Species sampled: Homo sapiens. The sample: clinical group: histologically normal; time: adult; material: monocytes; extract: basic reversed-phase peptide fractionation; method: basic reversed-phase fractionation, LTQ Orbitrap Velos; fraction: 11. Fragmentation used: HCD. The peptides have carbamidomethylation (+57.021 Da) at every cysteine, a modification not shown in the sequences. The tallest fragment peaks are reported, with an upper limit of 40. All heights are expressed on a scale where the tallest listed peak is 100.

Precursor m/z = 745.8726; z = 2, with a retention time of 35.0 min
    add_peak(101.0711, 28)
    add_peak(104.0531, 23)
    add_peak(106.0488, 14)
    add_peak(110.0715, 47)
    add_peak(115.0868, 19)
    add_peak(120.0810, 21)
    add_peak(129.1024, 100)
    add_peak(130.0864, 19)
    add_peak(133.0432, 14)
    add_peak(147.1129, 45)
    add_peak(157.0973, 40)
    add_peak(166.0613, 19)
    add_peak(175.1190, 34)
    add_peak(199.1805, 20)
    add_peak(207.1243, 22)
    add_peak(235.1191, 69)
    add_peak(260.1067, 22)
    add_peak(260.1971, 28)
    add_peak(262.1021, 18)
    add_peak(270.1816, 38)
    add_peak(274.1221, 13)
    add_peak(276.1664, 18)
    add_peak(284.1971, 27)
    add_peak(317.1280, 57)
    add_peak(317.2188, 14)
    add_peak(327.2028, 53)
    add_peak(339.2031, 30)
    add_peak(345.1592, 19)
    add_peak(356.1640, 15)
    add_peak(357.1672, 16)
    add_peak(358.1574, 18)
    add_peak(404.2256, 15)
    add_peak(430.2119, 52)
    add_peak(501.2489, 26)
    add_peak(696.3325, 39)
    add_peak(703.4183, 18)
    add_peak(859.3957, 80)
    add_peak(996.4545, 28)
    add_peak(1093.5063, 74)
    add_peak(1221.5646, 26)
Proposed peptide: (carb)-LIGAPHYYEQTR (99%)
Formula: C67H99N19O20
Theoretical neutral mass: 1489.7314 Da
Error: -0.5 ppm
Matched intensity: 58%
Bond coverage: 10 of 11
Measured neutral mass: 1489.731 Da
Residues whose order the peaks leave open: Y8-E9
Fragment matches: {"imm(Q)": 101.0711, "imm(H)": 110.0715, "a1": 129.1024, "b1": 157.0973, "y1": 175.1190, "int(PH-CO)": 207.1243, "int(PH)": 235.1191, "b2": 270.1816, "y2": 276.1664, "b3": 327.2028, "int(IGAP)": 339.2031, "y3": 404.2256, "y5": 696.3325, "y6": 859.3957, "y7": 996.4545, "y8": 1093.5063, "y10": 1221.5646}